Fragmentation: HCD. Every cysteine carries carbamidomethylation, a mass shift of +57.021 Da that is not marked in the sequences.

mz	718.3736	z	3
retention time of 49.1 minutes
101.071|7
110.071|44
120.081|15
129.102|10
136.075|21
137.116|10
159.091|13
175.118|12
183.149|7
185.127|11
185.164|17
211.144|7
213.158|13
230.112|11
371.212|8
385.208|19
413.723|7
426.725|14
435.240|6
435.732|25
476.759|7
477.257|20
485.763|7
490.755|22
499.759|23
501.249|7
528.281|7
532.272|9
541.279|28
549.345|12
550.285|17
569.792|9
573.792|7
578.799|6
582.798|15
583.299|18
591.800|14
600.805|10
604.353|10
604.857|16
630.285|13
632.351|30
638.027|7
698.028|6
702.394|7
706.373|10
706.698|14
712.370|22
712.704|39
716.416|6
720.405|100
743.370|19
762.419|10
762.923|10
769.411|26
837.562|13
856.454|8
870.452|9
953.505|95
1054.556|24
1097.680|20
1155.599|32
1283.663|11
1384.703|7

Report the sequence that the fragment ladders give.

Taking the precursor at m/z 718.3736 with its charge of 3+, we get a neutral mass of 2152.099 Da.

y ions in order from the C-terminus, measured from water plus a proton (19.018):
y1 175.118: +156.100 = R
y3 501.249: +326.131 = a gap consistent with Y + Y
y4 630.285: +129.036 = E
y5 743.370: +113.085 = L/I
y6 856.454: +113.084 = L/I
y7 953.505: +97.051 = P
y8 1054.556: +101.051 = T
y9 1155.599: +101.043 = T
y10 1283.663: +128.064 = Q
y11 1384.703: +101.040 = T
MH+ exceeds the last y ion by 768.40, corresponding to residues not identified by this step

Reading from the N-terminal end, the b series starts at a proton (1.007):
b? 632.351: +631.344 = residues not identified by this step
b? 769.411: +137.060 = H
b? 870.452: +101.041 = T

Putting the steps together: <gap 631.344>HTQTTPLLE<gap 326.131>R. This is not a full sequence. Read L as L or I.

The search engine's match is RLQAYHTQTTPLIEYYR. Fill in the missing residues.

The gap of 631.344 is RLQAY, calculated 631.344.
The gap of 326.131 is YY, calculated 326.127.
Total: 2152.107 Da calculated, 2152.099 Da from the precursor.

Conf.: confident
Peak identities: 953.505 (y7); 110.071 (imm(H)); 712.704 (precursor-NH3+++); 1155.599 (y9); 632.351 (b5); 541.279 (b9-H2O++); 769.411 (b6); 435.732 (b7++); 1054.556 (y8); 499.759 (b8++); 712.370 (precursor-H2O+++); 490.755 (b8-H2O++); 136.075 (imm(Y)); 477.257 (y7++); 743.370 (y5); 385.208 (b6++); 550.285 (b9++); 591.800 (b10-H2O++); 426.725 (b7-H2O++); 630.285 (y4); 175.118 (y1); 1283.663 (y10); 230.112 (int(TQ)); 600.805 (b10++); 604.353 (a5); 762.923 (b13++ M+1); 762.419 (b13++); 569.792 (y9-NH3++); 870.452 (b7); 856.454 (y6); 101.071 (imm(Q)); 183.149 (int(PL-CO)); 211.144 (int(PL)); 1384.703 (y11); 501.249 (y3)